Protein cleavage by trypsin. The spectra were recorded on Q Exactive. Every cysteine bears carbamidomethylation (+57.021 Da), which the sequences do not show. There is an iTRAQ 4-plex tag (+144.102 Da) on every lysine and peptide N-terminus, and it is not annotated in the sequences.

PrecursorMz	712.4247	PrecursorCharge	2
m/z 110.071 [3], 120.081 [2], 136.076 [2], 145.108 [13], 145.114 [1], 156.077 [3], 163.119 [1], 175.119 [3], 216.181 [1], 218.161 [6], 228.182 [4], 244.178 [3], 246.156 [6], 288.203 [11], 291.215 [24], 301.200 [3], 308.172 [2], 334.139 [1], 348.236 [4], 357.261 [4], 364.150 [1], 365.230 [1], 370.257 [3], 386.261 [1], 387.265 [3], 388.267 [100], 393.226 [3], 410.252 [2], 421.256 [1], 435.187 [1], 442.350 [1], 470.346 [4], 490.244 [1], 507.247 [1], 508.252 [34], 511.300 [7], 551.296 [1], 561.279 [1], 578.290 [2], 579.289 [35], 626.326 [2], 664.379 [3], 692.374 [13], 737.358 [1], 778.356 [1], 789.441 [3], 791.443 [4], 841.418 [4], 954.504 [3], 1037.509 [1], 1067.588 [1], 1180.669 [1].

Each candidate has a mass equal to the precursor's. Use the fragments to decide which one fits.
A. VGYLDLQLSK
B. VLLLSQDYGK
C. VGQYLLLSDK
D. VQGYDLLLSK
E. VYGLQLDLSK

B = VLLLSQDYGK. Series b and y, matched ions: 5 for A, 11 for B, 4 for C, 3 for D and 3 for E.

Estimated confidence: 0.99
Annotated peaks:
136.076 imm(Y)
145.108 intact tag
216.181 a1
244.178 b1
291.215 y1
348.236 y2
357.261 b2
442.350 a3
470.346 b3
511.300 y3
626.326 y4
737.358 y5-NH3
841.418 y6
954.504 y7
1067.588 y8
1180.669 y9